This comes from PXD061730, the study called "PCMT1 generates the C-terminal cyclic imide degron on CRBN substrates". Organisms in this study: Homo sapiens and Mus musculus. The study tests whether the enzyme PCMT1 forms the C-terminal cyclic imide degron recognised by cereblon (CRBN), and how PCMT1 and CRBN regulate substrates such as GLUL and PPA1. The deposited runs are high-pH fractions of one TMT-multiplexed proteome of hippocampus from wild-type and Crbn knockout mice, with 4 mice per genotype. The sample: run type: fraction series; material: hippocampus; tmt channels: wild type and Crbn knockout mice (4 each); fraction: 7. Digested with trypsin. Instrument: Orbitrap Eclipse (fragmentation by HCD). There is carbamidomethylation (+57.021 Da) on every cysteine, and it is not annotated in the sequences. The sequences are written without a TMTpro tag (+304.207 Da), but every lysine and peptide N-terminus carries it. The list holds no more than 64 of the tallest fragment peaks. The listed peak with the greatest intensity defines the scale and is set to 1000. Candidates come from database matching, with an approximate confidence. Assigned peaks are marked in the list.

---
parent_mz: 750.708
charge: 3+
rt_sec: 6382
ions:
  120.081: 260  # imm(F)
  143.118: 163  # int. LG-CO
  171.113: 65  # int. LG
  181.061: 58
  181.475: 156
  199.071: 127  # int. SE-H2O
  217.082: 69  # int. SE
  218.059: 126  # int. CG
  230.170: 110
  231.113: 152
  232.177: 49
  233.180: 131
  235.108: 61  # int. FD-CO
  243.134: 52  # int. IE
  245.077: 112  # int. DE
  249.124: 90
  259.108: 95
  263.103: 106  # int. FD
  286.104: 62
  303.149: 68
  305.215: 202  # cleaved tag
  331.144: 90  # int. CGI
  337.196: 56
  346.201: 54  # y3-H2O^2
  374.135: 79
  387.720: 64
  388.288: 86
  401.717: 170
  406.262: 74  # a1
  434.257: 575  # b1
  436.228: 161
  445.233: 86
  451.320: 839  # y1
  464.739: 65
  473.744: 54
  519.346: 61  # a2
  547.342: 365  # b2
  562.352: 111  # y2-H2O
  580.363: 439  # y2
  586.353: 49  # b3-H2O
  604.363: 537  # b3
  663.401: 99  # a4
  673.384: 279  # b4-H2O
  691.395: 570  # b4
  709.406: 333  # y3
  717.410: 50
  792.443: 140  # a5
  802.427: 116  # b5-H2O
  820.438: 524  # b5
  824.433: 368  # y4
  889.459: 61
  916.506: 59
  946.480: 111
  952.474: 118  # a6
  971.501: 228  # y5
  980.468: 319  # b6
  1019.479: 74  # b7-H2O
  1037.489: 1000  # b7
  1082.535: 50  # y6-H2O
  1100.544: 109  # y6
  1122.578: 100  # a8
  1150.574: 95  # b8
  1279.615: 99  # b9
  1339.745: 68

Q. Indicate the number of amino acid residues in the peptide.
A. It contains 14 residues.

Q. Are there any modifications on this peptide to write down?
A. No, nothing to report.

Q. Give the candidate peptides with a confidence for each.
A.
* ELGSECGIEFDEEK (prob. 99%)